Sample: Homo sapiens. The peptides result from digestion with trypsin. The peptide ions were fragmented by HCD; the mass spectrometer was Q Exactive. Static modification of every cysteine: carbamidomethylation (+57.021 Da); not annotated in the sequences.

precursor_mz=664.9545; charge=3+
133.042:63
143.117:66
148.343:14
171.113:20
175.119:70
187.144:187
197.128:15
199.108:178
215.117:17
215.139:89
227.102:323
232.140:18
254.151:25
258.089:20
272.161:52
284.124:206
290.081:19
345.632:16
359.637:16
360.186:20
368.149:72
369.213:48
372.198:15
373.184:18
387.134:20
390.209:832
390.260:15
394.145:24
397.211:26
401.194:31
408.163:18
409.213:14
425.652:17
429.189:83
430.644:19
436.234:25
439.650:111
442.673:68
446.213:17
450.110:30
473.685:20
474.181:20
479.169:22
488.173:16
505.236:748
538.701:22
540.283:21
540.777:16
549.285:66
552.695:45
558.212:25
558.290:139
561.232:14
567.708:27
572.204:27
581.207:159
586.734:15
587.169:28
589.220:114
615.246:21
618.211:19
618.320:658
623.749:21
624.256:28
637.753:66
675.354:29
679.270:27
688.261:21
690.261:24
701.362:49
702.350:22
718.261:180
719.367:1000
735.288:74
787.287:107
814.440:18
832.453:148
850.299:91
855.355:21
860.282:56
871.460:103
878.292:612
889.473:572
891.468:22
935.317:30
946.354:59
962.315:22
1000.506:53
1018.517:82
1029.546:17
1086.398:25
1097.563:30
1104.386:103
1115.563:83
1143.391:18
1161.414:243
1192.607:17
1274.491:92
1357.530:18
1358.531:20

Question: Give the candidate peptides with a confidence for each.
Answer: GSFHCECPEGLTLDGTGR
Est. probability: 0.99

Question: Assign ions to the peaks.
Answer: 175.119 = y_1, 232.140 = y_2, 390.209 = y_4, 505.236 = y_5, 618.320 = y_6, 719.367 = y_7, 360.186 = y_7^2, 832.453 = y_8, 889.473 = y_9, 1018.517 = y_10, 1115.563 = y_11, 558.290 = y_11^2, 429.189 = b_4, 589.220 = b_5, 718.261 = b_6, 359.637 = b_6^2, 878.292 = b_7, 439.650 = b_7^2, 488.173 = b_8^2, 1104.386 = b_9, 552.695 = b_9^2, 1161.414 = b_10, 581.207 = b_10^2, 1274.491 = b_11, 637.753 = b_11^2, 372.198 = y_4-18, 373.184 = y_4-17, 701.362 = y_7-18, 814.440 = y_8-18, 871.460 = y_9-18, 436.234 = y_9-18^2, 1000.506 = y_10-18, 1097.563 = y_11-18, 549.285 = y_11-18^2, 860.282 = b_7-18, 430.644 = b_7-18^2, 479.169 = b_8-18^2, 1143.391 = b_10-18, 572.204 = b_10-18^2, 1357.530 = b_12-18, 679.270 = b_12-18^2, 401.194 = a_4, 690.261 = a_6, 850.299 = a_7, 143.117 = internal GL-28, 171.113 = internal GL, 187.144 = internal LT-28, 197.128 = internal LT-18, 199.108 = internal PE-28, 215.139 = internal LT, 227.102 = internal PE, 254.151 = internal GLT-18, 258.089 = internal CP, 272.161 = internal GLT, 284.124 = internal PEG, 290.081 = internal CE, 387.134 = internal ECP, 397.211 = internal PEGL, 450.110 = internal CEC, 587.169 = internal HCEC, 133.042 = imm C(cam), 1358.531 = b_12-18 13C

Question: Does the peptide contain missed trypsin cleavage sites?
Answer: None.